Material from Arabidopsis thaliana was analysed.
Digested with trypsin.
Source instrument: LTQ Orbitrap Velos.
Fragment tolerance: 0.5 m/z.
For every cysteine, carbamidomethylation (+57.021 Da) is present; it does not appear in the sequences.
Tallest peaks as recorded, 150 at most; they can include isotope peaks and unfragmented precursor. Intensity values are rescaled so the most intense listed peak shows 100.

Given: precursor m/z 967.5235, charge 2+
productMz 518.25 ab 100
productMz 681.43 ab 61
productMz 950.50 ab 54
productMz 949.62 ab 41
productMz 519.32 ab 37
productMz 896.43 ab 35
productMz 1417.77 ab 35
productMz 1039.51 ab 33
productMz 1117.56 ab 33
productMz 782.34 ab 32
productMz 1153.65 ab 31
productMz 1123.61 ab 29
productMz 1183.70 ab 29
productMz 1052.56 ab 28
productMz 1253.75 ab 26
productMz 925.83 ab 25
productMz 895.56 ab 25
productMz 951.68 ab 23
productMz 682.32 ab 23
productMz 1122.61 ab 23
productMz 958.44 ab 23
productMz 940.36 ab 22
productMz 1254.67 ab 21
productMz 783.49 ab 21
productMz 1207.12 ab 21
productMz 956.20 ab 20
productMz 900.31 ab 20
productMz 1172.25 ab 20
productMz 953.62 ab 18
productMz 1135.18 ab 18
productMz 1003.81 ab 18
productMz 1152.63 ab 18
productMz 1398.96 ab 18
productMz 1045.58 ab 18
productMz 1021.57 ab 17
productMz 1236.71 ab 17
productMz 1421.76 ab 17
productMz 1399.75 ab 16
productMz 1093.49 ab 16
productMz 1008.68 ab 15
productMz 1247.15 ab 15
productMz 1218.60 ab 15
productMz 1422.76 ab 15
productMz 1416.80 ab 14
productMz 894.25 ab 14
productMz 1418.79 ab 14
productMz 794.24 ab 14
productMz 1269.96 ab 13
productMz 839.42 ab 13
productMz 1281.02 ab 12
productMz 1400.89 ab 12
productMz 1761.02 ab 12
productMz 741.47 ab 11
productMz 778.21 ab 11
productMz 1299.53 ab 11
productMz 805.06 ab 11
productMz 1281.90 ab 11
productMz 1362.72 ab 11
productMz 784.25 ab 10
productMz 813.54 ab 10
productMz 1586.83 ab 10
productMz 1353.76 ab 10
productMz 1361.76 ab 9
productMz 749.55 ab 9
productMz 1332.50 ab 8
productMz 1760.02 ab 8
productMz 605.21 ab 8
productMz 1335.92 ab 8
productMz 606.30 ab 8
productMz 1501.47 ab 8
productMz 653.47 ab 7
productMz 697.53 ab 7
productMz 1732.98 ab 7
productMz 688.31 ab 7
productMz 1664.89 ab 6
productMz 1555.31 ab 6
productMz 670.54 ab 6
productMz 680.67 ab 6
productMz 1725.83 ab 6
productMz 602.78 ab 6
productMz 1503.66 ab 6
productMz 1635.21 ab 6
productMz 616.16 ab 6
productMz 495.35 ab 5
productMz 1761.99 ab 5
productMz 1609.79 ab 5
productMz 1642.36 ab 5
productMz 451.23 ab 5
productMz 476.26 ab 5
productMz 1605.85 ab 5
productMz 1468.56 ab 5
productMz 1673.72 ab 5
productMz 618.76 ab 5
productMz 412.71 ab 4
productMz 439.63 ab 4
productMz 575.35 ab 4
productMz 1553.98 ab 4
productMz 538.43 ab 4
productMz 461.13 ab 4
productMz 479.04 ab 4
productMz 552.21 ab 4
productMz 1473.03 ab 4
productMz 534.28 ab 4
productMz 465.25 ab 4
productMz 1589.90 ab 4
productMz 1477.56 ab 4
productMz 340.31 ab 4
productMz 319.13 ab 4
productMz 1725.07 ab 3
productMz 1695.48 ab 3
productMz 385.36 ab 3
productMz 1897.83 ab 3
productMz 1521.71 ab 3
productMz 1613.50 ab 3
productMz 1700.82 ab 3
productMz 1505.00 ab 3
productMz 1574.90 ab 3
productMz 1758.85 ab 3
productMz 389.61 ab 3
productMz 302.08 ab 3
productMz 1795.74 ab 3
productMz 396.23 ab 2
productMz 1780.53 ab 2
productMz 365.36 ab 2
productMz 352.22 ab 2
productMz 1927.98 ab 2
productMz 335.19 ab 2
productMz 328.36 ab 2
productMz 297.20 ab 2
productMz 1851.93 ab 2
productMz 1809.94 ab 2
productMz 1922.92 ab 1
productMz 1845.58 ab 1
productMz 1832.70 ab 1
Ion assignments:
  518.25 y4
  681.43 y5 +Y
  782.34 y6 +T
  895.56 y7 +L
  1008.68 y8 +L
  1122.61 y9 +N
  1421.76 y12 +S[Formyl]LA
  741.47 b7
  1039.51 b10 +ANL
  1152.63 b11 +L
  1253.75 b12 +T
  1416.80 b13 +Y
  1760.02 b16 +PFV
  396.23 b4-H2O
  495.35 b5-H2O
  794.24 b8-H2O
  1021.57 b10-H2O
  1236.71 b12-NH3
  958.44 precursor-H2O²⁺
  519.32 y4 M+1
  682.32 y5 M+1
  783.49 y6 M+1
  1254.67 b12 M+1
  1422.76 y12 M+1
Peptide candidates: {"EAVNVS[Formyl]LANLLTYPFVR": "45%", "[Formyl]-EAVNVSLANLLTYPFVR": "40%"}